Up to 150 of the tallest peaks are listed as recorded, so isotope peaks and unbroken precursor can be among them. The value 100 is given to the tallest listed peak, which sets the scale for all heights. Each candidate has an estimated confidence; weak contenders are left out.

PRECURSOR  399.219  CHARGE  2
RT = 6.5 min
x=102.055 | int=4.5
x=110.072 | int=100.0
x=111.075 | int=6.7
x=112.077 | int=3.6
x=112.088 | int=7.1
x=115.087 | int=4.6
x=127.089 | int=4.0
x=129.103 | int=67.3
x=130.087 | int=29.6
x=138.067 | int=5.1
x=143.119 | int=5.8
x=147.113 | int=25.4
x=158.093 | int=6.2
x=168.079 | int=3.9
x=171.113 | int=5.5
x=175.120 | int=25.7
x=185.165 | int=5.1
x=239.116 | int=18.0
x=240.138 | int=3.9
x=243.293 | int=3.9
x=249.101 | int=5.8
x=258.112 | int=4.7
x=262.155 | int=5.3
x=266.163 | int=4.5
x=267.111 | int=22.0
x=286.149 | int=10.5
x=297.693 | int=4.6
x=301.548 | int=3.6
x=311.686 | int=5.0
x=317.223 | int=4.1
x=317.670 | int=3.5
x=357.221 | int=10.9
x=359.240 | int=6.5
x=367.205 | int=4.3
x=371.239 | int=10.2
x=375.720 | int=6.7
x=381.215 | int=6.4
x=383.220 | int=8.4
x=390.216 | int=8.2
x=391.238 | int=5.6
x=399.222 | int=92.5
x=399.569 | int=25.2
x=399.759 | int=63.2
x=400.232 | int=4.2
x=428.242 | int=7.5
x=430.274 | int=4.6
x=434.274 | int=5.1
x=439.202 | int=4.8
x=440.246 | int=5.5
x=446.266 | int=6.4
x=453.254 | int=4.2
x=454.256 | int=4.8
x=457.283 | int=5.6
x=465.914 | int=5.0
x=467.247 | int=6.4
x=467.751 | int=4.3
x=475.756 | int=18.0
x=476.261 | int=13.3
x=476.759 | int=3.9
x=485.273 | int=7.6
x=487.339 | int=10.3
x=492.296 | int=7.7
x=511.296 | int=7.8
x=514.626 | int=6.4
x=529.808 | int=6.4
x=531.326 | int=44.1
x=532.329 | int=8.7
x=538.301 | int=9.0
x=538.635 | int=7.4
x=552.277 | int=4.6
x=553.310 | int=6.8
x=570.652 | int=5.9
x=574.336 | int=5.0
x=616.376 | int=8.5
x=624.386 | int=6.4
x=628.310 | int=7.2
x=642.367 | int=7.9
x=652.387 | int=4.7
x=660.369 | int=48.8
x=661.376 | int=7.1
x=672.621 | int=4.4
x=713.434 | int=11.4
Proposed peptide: HETALAR (99%)
PTMs: none
Chemical formula: C33H56N12O11
Share of listed intensity explained: 34%
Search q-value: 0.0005
Organism: Acididesulfobacillus acetoxydans
Observed mass: 796.423 Da
Peak identities: 110.072 Imm-H, 660.369 y6, 531.326 y5, 175.120 y1, 267.111 b2, 239.116 a2, 532.329 y5 13C, 390.216 parent-H2O 2+, 642.367 y6-H2O, 661.376 y6 13C, 112.088 Imm-R-NH3, 111.075 Imm-H 13C, 359.240 y3, 158.093 y1-NH3, 249.101 b2-H2O, 439.202 b4, 430.274 y4, 552.277 b5, 266.163 y5 2+, 102.055 Imm-E

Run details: Taxonomy: Acididesulfobacillus acetoxydans. The sample: strain: DSM 29876; material: cells; medium: anoxic basal medium with glycerol and yeast extract; time: mid-exponential phase; treatment: sulfate as electron acceptor (20 mM sulfate). The protein sample was treated with trypsin for digestion. Which instrument and fragmentation? Orbitrap Exploris 480 and HCD.